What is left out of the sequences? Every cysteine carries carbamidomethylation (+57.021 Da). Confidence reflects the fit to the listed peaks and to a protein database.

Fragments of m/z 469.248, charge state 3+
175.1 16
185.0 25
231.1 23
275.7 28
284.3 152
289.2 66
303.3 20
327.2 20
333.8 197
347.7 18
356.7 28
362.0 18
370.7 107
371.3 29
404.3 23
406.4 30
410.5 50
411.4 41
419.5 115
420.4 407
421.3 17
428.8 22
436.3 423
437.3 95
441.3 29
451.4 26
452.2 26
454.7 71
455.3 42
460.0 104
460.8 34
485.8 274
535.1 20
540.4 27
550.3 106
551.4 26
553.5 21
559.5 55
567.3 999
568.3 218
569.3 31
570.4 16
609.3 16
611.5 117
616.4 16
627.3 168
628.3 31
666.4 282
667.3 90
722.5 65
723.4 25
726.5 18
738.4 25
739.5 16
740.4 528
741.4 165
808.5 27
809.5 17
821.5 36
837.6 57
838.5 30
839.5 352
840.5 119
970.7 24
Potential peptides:
#1 LAAAGADGLVMFNR [0.99]
Molecular formula: C61H100N18O18S | Monoisotopic mass: 1404.7184 Da | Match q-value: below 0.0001 | Organism: Cutibacterium granulosum | Stretches of unproven order: L1-A2, G5-A6
Fragment ions:
  175.1 y(1)+
  185.0 b(2)+
  284.3 y(4)++
  289.2 y(2)+
  327.2 b(4)+
  333.8 y(5)++
  370.7 b(9)++
  420.4 b(10)++
  436.3 y(3)+
  455.3 b(6)+
  485.8 b(11)++
  540.4 y(10)++
  550.3 b(12)-H2O++ or y(4)-NH3+
  559.5 b(12)++
  567.3 y(4)+
  568.3 y(4)+ iso1
  570.4 b(7)+
  611.5 y(12)++
  627.3 b(8)+
  628.3 b(8)+ iso1
  666.4 y(5)+
  667.3 y(5)+ iso1
  722.5 b(9)-H2O+
  723.4 b(9)-H2O+ iso1
  740.4 b(9)+
  741.4 b(9)+ iso1
  821.5 b(10)-H2O+
  839.5 b(10)+
  840.5 b(10)+ iso1
  970.7 b(11)+

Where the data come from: Material from Cutibacterium granulosum DSM 20700 was analysed. The protein sample was treated with trypsin for digestion. These are CID spectra acquired on Orbitrap Fusion Lumos. Fragments were measured at unit resolution, so match them within 0.5 m/z.